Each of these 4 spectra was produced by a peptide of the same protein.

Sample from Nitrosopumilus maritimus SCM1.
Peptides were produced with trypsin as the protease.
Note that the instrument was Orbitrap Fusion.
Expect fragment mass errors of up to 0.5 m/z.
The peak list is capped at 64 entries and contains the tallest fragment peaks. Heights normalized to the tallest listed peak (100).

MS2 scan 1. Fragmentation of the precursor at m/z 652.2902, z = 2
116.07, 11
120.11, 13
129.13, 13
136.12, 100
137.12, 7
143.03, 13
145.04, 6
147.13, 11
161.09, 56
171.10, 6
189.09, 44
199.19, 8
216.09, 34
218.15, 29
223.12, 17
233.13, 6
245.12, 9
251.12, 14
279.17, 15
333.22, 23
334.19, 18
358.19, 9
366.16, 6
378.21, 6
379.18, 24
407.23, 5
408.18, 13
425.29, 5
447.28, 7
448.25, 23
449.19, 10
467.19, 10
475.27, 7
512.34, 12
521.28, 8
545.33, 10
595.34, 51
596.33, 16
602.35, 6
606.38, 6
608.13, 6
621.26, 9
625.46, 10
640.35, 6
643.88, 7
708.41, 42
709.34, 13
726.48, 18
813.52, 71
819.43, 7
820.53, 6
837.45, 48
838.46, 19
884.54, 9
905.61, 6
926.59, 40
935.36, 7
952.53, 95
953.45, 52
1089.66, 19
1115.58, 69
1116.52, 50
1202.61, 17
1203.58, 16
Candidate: TSYDELFDDAK
Confidence: almost certain
Annotated peaks: 120.11: imm(F) | 129.13: y1-H2O | 136.12: imm(Y) | 147.13: y1 | 161.09: a2 | 171.10: b2-H2O | 189.09: b2 | 218.15: y2 | 333.22: y3 | 448.25: y4 | 467.19: b4 | 595.34: y5 | 708.41: y6 | 819.43: y7-H2O | 837.45: y7 | 838.46: y7+i | 935.36: y8-NH3 | 952.53: y8 | 953.45: y8+i | 1115.58: y9 | 1116.52: y9+i | 1202.61: y10 | 1203.58: y10+i

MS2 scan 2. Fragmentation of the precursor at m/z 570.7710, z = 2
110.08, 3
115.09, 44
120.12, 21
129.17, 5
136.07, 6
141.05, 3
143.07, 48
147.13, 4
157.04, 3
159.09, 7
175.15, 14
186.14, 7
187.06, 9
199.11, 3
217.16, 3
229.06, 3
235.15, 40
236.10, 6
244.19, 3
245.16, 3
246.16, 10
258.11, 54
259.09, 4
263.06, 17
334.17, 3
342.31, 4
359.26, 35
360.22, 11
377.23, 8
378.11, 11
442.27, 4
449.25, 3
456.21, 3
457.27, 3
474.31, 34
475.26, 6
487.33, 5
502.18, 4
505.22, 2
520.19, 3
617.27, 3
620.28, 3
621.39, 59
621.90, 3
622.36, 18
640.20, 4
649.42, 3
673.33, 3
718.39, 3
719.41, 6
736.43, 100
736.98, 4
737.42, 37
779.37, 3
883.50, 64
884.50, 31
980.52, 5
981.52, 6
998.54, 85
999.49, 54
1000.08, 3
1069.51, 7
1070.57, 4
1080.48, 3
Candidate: AADFDFDLAR
Confidence: almost certain
Annotated peaks: 115.09: a2 | 120.12: imm(F) | 143.07: b2 | 157.04: y1-H2O | 175.15: y1 | 229.06: y2-NH3 | 246.16: y2 | 258.11: b3 | 342.31: y3-NH3 | 359.26: y3 | 360.22: y3+i | 377.23: a4 | 442.27: y7^2 | 456.21: y4-H2O | 474.31: y4 | 475.26: y4+i | 502.18: b5-H2O | 520.19: b5 | 621.39: y5 | 649.42: b6-H2O | 718.39: y6-H2O | 719.41: y6-NH3 | 736.43: y6 | 883.50: y7 | 884.50: y7+i | 980.52: y8-H2O | 981.52: y8-NH3 | 998.54: y8 | 999.49: y8+i | 1069.51: y9 | 1070.57: y9+i

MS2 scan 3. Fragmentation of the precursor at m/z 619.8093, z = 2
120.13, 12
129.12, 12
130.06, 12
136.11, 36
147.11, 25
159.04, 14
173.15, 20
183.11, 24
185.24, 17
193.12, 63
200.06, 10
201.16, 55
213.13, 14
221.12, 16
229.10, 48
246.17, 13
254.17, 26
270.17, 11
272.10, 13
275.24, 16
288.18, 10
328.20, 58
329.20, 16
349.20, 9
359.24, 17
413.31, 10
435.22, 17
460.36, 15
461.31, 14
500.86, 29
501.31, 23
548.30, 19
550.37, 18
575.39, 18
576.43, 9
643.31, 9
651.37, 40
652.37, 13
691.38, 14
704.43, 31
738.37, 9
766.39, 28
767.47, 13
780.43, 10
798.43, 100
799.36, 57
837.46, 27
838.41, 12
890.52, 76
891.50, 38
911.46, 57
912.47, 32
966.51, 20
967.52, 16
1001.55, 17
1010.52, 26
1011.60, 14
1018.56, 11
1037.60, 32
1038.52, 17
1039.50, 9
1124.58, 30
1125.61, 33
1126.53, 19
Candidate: LDVLFTDC(+57.02)AGK
Confidence: almost certain
Annotated peaks: 120.13: imm(F) | 129.12: y1-H2O | 147.11: y1 | 201.16: a2 | 229.10: b2 | 275.24: y3 | 328.20: b3 | 413.31: a4 | 435.22: y4 | 550.37: y5 | 651.37: y6 | 652.37: y6+i | 798.43: y7 | 799.36: y7+i | 911.46: y8 | 912.47: y8+i | 1010.52: y9 | 1011.60: y9+i | 1125.61: y10 | 1126.53: y10+i

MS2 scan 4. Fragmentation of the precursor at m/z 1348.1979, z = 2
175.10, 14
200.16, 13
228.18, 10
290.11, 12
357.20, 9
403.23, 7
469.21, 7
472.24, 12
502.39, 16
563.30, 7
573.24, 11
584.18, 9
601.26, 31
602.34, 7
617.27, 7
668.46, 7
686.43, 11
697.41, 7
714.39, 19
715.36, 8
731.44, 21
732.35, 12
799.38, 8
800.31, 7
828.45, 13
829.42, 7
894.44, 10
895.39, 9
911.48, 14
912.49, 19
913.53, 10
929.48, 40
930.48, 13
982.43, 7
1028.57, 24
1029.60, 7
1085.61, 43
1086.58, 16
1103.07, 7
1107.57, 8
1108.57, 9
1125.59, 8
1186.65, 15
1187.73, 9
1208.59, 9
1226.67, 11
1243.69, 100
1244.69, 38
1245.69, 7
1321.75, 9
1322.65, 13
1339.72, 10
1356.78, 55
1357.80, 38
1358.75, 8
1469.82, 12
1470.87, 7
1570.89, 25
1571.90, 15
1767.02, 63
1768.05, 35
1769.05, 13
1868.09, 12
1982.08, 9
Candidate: NIEDELNTPVTIIGTGPTVNDVIDR
Confidence: almost certain
Annotated peaks: 175.10: y1 | 200.16: a2 | 228.18: b2 | 290.11: y2 | 357.20: b3 | 403.23: y3 | 472.24: b4 | 502.39: y4 | 573.24: a5 | 584.18: b5-NH3 | 601.26: b5 | 602.34: b5+i | 617.27: y5 | 686.43: a6 | 697.41: b6-NH3 | 714.39: b6 | 715.36: b6+i | 731.44: y6 | 732.35: y6+i | 828.45: b7 | 829.42: b7+i | 911.48: b8-H2O | 912.49: b8-NH3 | 929.48: b8 | 930.48: b8+i | 1028.57: y9 | 1029.60: y9+i | 1085.61: y10 | 1086.58: y10+i | 1107.57: b10-H2O | 1108.57: b10-NH3 | 1125.59: b10 | 1186.65: y11 | 1187.73: y11+i | 1208.59: b11-H2O | 1226.67: b11 | 1243.69: y12 | 1244.69: y12+i | 1321.75: b12-H2O | 1322.65: b12-NH3 | 1356.78: y13 | 1357.80: y13+i | 1469.82: y14 | 1470.87: y14+i | 1570.89: y15 | 1571.90: y15+i | 1767.02: y17 | 1768.05: y17+i | 1868.09: y18 | 1982.08: y19

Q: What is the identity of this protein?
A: Adenylosuccinate synthetase (purA, A9A3Q4).

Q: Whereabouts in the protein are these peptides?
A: AADFDFDLAR (256-265), LDVLFTDCAGK (281-291), TSYDELFDDAK (292-302), NIEDELNTPVTIIGTGPTVNDVIDR (307-331).

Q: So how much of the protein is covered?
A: covered=57; length=333 residues; coverage=17%